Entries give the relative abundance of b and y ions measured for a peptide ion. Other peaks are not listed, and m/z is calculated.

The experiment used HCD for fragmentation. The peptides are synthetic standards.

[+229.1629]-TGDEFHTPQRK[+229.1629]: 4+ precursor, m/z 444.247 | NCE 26
> 332.536 0.47 y6 3+;
> 376.276 0.20 y1;
> 379.248 0.54 y4 2+;
> 381.559 0.45 y7 3+;
> 424.573 0.30 y8 3+;
> 429.772 0.96 y5 2+;
> 458.722 0.14 b6 2+;
> 466.904 0.13 b10 3+;
> 498.301 1.00 y6 2+;
> 503.266 0.78 b3;
> 509.246 0.17 b7 2+;
> 571.835 0.16 y7 2+;
> 632.309 0.78 b4;
> 779.377 0.32 b5

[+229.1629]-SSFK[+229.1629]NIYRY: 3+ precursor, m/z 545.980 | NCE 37
> 182.081 0.05 y1;
> 317.202 0.08 b1;
> 338.182 0.06 y2;
> 404.234 0.10 b2;
> 454.784 0.34 b4 2+;
> 501.246 0.06 y3;
> 511.805 1.00 b5 2+;
> 551.303 0.05 b3;
> 568.347 0.45 b6 2+;
> 614.330 0.05 y4;
> 616.853 0.05 y7 2+;
> 649.879 0.34 b7 2+;
> 660.369 0.25 y8 2+;
> 728.373 0.08 y5

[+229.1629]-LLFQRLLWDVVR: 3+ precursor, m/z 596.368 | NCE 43
> 175.119 0.79 y1;
> 187.132 0.03 y3 2+;
> 274.187 0.07 y2;
> 343.254 0.29 b1;
> 373.256 0.61 y3;
> 444.287 0.15 b5 2+;
> 456.338 0.44 b2;
> 488.283 0.16 y4;
> 500.829 0.06 b6 2+;
> 557.371 0.10 b7 2+;
> 603.407 0.26 b3;
> 650.411 0.04 b8 2+;
> 674.362 0.26 y5;
> 707.924 1.00 b9 2+;
> 722.925 0.04 y11 2+;
> 731.465 0.09 b4;
> 757.458 0.06 b10 2+;
> 787.446 0.22 y6;
> 806.992 0.04 b11 2+;
> 900.530 0.14 y7

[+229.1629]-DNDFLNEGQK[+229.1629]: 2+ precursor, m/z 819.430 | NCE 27
> 345.197 0.29 b1;
> 376.276 0.27 y1;
> 459.240 0.09 b2;
> 504.334 0.08 y2;
> 561.356 0.45 y3;
> 574.267 1.00 b3;
> 690.398 0.16 y4;
> 721.335 0.20 b4;
> 804.441 0.31 y5;
> 834.419 0.25 b5;
> 917.525 0.16 y6;
> 948.462 0.13 b6;
> 1064.594 0.72 y7;
> 1077.505 0.32 b7;
> 1134.526 0.07 b8;
> 1179.621 0.07 y8;
> 1262.585 0.15 b9;
> 1293.664 0.20 y9

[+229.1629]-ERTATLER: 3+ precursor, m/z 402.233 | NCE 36
> 175.119 1.00 y1;
> 258.161 0.15 b2 2+;
> 304.162 0.12 y2;
> 308.684 0.04 b3 2+;
> 344.203 0.06 b4 2+;
> 359.213 0.11 b1;
> 394.727 0.13 b5 2+;
> 417.246 0.19 y3;
> 423.743 0.06 y7 2+;
> 451.269 0.10 b6 2+;
> 515.790 0.14 b7 2+;
> 518.293 0.27 y4;
> 589.330 0.16 y5;
> 690.378 0.10 y6;
> 788.446 0.04 b5

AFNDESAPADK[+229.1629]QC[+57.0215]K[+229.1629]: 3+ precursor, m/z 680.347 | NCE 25
> 219.113 0.05 b2;
> 376.276 0.02 y1;
> 448.183 0.05 b4;
> 511.315 0.05 y4 2+;
> 536.306 0.02 y2;
> 568.829 0.02 y5 2+;
> 577.225 0.02 b5;
> 604.347 0.02 y6 2+;
> 652.873 1.00 y7 2+;
> 688.392 0.22 y8 2+;
> 731.908 0.45 y9 2+;
> 735.294 0.05 b7;
> 796.429 0.15 y10 2+;
> 853.943 0.18 y11 2+;
> 910.964 0.20 y12 2+

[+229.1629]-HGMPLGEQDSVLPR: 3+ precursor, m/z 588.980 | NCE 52
> 175.119 0.32 y1;
> 184.118 0.23 b1 2+;
> 212.629 0.10 b2 2+;
> 272.172 0.29 y2;
> 278.149 0.03 b3 2+;
> 367.229 0.31 b1;
> 385.256 0.08 y3;
> 424.251 1.00 b2;
> 484.324 0.05 y4;
> 555.291 0.54 b3;
> 557.299 0.08 y10 2+;
> 571.356 0.17 y5;
> 652.344 0.01 b4;
> 686.383 0.04 y6;
> 814.442 0.02 y7;
> 822.449 0.01 b6

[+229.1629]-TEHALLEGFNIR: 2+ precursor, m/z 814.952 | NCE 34
> 175.119 0.58 y1;
> 288.203 0.13 y2;
> 331.218 0.45 b1;
> 402.246 0.07 y3;
> 447.766 0.12 b6 2+;
> 460.260 0.85 b2;
> 512.287 0.17 b7 2+;
> 540.798 0.43 b8 2+;
> 585.325 0.05 y10 2+;
> 597.319 0.63 b3;
> 606.336 1.00 y5;
> 614.332 0.06 b9 2+;
> 668.357 0.67 b4;
> 671.354 0.27 b10 2+;
> 727.896 0.08 b11 2+;
> 735.378 0.28 y6;
> 781.441 0.63 b5;
> 848.462 0.40 y7;
> 894.525 0.43 b6;
> 961.547 0.51 y8;
> 1023.567 0.42 b7;
> 1032.584 0.68 y9;
> 1080.589 0.10 b8;
> 1169.643 0.69 y10;
> 1227.657 0.14 b9;
> 1298.685 0.27 y11;
> 1341.700 0.17 b10

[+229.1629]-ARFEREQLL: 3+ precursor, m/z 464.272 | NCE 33
> 132.102 0.43 y1;
> 229.158 0.24 b2 2+;
> 245.186 0.14 y2;
> 301.207 0.05 b1;
> 367.213 0.14 b4 2+;
> 394.219 0.05 y6 2+;
> 445.264 0.14 b5 2+;
> 509.785 1.00 b6 2+;
> 573.815 0.17 b7 2+;
> 630.357 0.05 b8 2+;
> 658.388 0.12 y5;
> 787.431 0.05 y6;
> 934.499 0.10 y7

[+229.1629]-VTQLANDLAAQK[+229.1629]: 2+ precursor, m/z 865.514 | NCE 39
> 329.239 1.00 b1;
> 376.276 0.78 y1;
> 430.286 0.49 b2;
> 504.334 0.50 y2;
> 558.345 0.84 b3;
> 575.371 0.56 y3;
> 646.409 0.37 y4;
> 671.429 0.42 b4;
> 742.466 0.26 b5;
> 759.493 0.40 y5;
> 874.520 0.13 y6;
> 971.536 0.52 b7;
> 988.562 0.16 y7;
> 1059.600 0.22 y8;
> 1084.620 0.17 b8;
> 1155.657 0.19 b9;
> 1172.684 0.10 y9;
> 1226.694 0.09 b10;
> 1300.742 0.03 y10;
> 1354.753 0.04 b11;
> 1401.790 0.10 y11

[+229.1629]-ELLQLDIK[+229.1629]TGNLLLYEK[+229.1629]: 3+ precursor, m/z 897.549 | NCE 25
> 359.213 0.08 b1;
> 376.276 0.33 y1;
> 472.297 0.06 b2;
> 505.318 0.12 y2;
> 585.381 0.09 b3;
> 668.382 0.24 y3;
> 706.450 0.15 b8 2+;
> 756.974 0.09 b9 2+;
> 781.466 0.18 y4;
> 785.484 0.06 b10 2+;
> 819.006 0.10 y10 2+;
> 826.524 0.08 b5;
> 842.506 0.10 b11 2+;
> 875.548 1.00 y11 2+;
> 894.550 0.17 y5;
> 933.061 0.10 y12 2+;
> 941.551 0.51 b6;
> 955.590 0.36 b13 2+;
> 989.603 0.05 y13 2+;
> 1007.634 0.05 y6;
> 1012.132 0.43 b14 2+;
> 1093.664 0.17 b15 2+;
> 1110.174 0.12 y15 2+;
> 1158.185 0.25 b16 2+;
> 1166.716 0.12 y16 2+;
> 1178.698 0.08 y8;
> 1279.746 0.08 y9

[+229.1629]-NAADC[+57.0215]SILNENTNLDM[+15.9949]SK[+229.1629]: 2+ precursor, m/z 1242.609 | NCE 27
> 344.213 0.18 b1;
> 376.276 0.18 y1;
> 415.250 0.18 b2;
> 463.308 0.12 y2;
> 486.287 0.18 b3;
> 601.314 1.00 b4;
> 610.343 0.59 y3;
> 725.370 0.18 y4;
> 761.345 0.12 b5;
> 838.454 0.06 y5;
> 848.377 0.12 b6;
> 952.497 0.12 y6;
> 961.461 0.35 b7;
> 1053.545 0.12 y7;
> 1074.545 0.29 b8;
> 1167.588 0.18 y8;
> 1188.588 0.18 b9;
> 1296.630 0.06 y9;
> 1317.631 0.18 b10;
> 1410.673 0.18 y10;
> 1523.757 0.12 y11;
> 1874.875 0.06 b15

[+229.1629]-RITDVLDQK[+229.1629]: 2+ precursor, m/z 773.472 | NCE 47
> 358.219 0.07 b4 2+;
> 376.276 0.59 y1;
> 386.271 0.67 b1;
> 499.355 0.07 b2;
> 504.334 0.49 y2;
> 600.403 0.07 b3;
> 619.361 0.13 y3;
> 715.430 1.00 b4;
> 732.445 0.07 y4;
> 814.498 0.13 b5;
> 1042.609 0.49 b7